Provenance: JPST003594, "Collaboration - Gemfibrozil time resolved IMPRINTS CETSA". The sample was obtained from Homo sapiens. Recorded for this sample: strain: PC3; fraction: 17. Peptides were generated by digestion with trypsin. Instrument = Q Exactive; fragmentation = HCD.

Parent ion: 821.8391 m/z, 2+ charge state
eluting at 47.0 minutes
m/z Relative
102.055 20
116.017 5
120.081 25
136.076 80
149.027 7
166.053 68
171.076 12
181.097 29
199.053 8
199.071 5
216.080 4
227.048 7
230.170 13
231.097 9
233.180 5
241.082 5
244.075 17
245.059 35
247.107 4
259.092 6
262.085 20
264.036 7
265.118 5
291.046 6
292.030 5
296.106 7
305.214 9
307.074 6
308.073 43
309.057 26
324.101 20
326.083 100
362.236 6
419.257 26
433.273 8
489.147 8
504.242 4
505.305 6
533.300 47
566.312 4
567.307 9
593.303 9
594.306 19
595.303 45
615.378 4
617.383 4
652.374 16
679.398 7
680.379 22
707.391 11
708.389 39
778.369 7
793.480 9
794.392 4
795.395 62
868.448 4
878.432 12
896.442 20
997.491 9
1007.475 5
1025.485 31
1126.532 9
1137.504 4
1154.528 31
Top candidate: [TMTpro]-NNFDTEEYC[Carbamidomethyl]M[Oxidation]
ID confidence: 0.99
Mass error: +1.5 ppm | Explained intensity: 63% | Precursor neutral mass: 1641.664 Da | Specificity: one end was not made by the enzyme
Fragment assignments:
y2+	326.083
imm. Y	136.076
y1+	166.053
b4+	795.395
b2+	533.300
y2-H2O+	308.073
b6+	1025.485
b7+	1154.528
b1+	419.257
imm. F	120.081
y2-CH4SO+	262.085
internal YC[Carbamidomethyl]	324.101
b5+	896.442
imm. E	102.055
a3+	652.374
b5-H2O+	878.432
cleaved tag	305.214
internal TE	231.097
a6+	997.491
a7+	1126.532
y3+	489.147
b4-NH3+	778.369
internal YC[Carbamidomethyl]-CO	296.106
a2+	505.305
internal EE	259.092
b6-H2O+	1007.475
internal EE-H2O	241.082
a5+	868.448
b7-NH3+	1137.504